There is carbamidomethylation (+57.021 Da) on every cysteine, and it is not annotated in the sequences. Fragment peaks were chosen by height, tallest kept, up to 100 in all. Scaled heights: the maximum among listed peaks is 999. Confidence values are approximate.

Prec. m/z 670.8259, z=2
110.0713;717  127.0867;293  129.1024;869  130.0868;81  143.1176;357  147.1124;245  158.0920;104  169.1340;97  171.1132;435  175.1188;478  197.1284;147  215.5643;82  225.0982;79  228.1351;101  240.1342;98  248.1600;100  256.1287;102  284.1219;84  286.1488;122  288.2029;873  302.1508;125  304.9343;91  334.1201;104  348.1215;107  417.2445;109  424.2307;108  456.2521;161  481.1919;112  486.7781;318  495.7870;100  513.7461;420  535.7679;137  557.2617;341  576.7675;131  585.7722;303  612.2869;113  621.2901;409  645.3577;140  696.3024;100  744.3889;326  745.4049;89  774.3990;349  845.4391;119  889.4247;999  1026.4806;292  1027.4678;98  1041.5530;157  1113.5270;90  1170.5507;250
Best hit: VAGSHDEVEEIR (99%)
Chemical formula: C55H89N17O22 | Monoisotopic mass: 1339.6368 Da | Mass error: +0.3 ppm | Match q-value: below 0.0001 | Organism: Dreissena polymorpha | Neutral mass: 1339.637 Da | Order not fixed by the main ion series: V8-E9
Labelled peaks:
m/z 889.4247: y7
m/z 288.2029: y2
m/z 110.0713: immonium H
m/z 175.1188: y1
m/z 171.1132: b2
m/z 513.7461: y8 2+
m/z 621.2901: y11 2+
m/z 143.1176: a2
m/z 774.3990: y6
m/z 557.2617: y9 2+
m/z 585.7722: y10 2+
m/z 1026.4806: y8
m/z 1170.5507: y10
m/z 645.3577: y5
m/z 576.7675: y10-H2O 2+
m/z 612.2869: y11-H2O 2+
m/z 417.2445: y3
m/z 158.0920: y1-NH3
m/z 228.1351: b3
m/z 696.3024: b7
m/z 1113.5270: y9
m/z 225.0982: int. SH

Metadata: The sample was prepared from Dreissena polymorpha. Proteolysis: trypsin. Recorded on Q Exactive HF.